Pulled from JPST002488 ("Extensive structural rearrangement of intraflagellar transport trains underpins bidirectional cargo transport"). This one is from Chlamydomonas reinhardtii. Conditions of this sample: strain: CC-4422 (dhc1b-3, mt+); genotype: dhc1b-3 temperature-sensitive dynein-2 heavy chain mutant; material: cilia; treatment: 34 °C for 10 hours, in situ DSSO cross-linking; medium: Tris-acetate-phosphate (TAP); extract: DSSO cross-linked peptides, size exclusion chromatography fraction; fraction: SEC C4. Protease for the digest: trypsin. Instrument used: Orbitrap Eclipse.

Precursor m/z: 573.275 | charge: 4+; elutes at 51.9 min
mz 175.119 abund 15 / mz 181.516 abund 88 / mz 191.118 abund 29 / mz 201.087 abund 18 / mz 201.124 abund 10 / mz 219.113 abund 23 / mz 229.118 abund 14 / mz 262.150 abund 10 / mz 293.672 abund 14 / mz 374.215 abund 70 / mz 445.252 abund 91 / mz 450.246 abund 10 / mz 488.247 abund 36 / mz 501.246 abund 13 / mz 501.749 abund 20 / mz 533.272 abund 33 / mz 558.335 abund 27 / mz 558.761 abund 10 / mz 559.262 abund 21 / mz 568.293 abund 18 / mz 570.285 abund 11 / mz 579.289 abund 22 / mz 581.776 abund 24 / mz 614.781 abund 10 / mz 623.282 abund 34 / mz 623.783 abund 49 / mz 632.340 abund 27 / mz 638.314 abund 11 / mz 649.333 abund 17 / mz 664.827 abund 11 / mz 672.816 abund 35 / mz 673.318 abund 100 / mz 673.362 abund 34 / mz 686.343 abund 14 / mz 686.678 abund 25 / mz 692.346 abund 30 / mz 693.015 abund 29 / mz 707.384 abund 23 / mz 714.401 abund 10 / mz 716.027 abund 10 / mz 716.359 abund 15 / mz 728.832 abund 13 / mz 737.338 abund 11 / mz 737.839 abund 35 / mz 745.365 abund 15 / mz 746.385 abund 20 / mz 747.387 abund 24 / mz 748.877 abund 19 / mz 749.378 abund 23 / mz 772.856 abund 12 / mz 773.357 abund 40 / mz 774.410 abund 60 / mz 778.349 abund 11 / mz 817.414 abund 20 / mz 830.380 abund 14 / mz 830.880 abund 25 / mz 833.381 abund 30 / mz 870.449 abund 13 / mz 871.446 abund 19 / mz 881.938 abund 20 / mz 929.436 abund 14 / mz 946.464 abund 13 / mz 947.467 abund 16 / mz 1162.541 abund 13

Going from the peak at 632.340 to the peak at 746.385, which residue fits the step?
The gap comes to 114.045. The residue that fits is asparagine (N), residue mass 114.043.

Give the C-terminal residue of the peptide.
Arginine, R.

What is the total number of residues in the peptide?
18 residues.

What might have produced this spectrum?
KFQEVNAEVEDMYKEFQR
Reliability: almost certain
Alternatives: none in contention

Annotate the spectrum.
y1+ 175.119, y3+ 450.246, y7++ 501.246, b4+ 533.272, y8++ 558.761, y4+ 579.289, y9++ 623.282, y9++ isotope 623.783, b5+ 632.340, y10++ 672.816, y5+ 707.384, y11-NH3++ 728.832, y11++ 737.338, b6+ 746.385, y12++ 772.856, b7+ 817.414, y6+ 870.449, b8-NH3+ 929.436, b8+ 946.464